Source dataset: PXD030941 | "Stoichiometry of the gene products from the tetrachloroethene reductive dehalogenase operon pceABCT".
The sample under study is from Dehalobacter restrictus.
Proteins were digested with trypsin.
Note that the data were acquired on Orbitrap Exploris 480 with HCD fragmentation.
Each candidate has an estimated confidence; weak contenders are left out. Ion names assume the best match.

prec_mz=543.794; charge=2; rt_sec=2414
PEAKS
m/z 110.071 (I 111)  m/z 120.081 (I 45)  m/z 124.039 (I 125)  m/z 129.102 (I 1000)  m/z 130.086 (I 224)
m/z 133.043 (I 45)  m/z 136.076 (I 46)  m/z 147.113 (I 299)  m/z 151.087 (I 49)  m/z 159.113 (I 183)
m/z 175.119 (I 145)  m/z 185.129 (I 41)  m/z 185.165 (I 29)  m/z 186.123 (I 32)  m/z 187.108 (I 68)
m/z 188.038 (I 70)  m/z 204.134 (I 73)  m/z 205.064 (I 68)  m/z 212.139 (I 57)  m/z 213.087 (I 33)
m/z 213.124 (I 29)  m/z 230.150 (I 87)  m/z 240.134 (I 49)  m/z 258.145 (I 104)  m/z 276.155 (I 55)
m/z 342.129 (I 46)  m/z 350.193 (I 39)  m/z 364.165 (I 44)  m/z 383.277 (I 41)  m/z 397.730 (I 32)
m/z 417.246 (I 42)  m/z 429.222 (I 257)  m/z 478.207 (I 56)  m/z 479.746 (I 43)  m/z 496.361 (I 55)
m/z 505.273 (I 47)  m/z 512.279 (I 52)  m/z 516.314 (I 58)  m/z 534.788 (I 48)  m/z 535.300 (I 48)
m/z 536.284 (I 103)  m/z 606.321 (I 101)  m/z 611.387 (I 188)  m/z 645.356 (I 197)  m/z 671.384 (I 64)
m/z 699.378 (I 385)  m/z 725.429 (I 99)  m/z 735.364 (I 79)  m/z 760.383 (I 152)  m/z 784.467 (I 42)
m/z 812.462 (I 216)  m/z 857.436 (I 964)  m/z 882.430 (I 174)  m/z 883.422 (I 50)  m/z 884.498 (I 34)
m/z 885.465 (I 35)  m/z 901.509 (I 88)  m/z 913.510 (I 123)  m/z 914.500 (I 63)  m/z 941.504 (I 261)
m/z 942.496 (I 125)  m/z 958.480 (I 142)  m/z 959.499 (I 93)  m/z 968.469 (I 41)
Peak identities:
* 857.436 = y7
* 429.222 = y7^2
* 645.356 = y5
* 760.383 = y6
* 175.119 = y1
* 958.480 = y8
* 230.150 = b2
* 516.314 = y4
* 212.139 = b2-H2O
* 534.788 = parent-H2O^2
* 342.129 = internal PDE
* 479.746 = y8^2
* 417.246 = y3
* 213.124 = b2-NH3
Best hit: KTPDEVLER
Assignment confidence: near certain, 99%
Modifications: none
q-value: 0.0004
From protein: 2-isopropylmalate synthase (leuA, A0A857DJY6)
Residues: 112-120
Taxon: Dehalobacter restrictus
Looks chimeric with: SVIRNELEK/2 at m/z 544.31, with y1 147.113, b2 187.108, y2 276.155, b6 699.378, b7 812.462, y7 901.509, b8 941.504